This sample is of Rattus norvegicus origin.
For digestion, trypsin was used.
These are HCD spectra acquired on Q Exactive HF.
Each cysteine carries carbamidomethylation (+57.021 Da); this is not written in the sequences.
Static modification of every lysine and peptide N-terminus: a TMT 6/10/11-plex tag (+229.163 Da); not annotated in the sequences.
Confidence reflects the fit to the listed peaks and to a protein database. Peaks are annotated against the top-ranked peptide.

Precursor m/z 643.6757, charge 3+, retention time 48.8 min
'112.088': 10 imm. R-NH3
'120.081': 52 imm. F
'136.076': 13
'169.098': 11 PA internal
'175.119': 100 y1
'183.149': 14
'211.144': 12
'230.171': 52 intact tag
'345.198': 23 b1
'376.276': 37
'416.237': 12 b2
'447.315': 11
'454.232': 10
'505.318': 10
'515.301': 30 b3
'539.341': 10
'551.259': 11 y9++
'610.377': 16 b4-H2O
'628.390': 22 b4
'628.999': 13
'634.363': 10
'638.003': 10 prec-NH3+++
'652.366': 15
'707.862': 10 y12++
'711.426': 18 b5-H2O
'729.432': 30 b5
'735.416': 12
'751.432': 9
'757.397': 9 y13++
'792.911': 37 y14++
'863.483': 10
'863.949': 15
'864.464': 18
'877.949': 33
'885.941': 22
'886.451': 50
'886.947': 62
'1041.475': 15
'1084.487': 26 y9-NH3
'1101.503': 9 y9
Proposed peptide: DAVITVPAFFNQAER + a sodium ion in place of a proton (+21.982 Da) (site open), strong, 90%
From protein: Hypoxia up-regulated protein 1 (Hyou1, Q63617)
Protein positions: 171-185
Species: Rattus norvegicus
Precursor neutral mass: 1928.005 Da